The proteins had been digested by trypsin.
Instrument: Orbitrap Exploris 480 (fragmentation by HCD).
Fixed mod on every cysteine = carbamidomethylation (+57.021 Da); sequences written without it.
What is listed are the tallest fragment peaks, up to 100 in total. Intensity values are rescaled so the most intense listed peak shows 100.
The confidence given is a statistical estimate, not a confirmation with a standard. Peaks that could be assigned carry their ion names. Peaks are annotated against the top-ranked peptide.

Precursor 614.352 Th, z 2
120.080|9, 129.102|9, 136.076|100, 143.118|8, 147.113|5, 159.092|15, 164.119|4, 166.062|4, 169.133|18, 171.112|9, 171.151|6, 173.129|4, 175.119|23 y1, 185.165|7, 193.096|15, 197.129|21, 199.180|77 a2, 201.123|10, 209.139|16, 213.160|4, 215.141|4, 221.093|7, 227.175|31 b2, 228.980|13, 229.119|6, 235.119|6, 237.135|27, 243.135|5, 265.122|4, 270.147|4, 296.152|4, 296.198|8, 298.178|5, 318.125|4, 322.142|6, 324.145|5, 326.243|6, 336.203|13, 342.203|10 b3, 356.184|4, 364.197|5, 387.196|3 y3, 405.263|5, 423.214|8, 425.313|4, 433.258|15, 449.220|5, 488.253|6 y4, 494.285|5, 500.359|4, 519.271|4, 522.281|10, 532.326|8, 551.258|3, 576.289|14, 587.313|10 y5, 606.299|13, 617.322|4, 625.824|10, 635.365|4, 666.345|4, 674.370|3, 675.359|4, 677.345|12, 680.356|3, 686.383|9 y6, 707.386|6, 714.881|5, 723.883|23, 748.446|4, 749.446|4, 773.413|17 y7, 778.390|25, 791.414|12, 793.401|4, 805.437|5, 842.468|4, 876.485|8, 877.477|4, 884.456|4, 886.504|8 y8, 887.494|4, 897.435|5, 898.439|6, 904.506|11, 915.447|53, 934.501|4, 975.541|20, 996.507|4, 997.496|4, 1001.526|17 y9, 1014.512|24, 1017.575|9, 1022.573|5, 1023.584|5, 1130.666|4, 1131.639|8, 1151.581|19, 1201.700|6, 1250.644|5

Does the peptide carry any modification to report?
Negative.

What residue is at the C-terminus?
R, that is, arginine.

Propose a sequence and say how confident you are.
ILDLSVVTPDR (confidence 99%)

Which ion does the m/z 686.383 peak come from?
The ion y6 accounts for m/z 686.383: the last 6 residues (VVTPDR), charge 1+.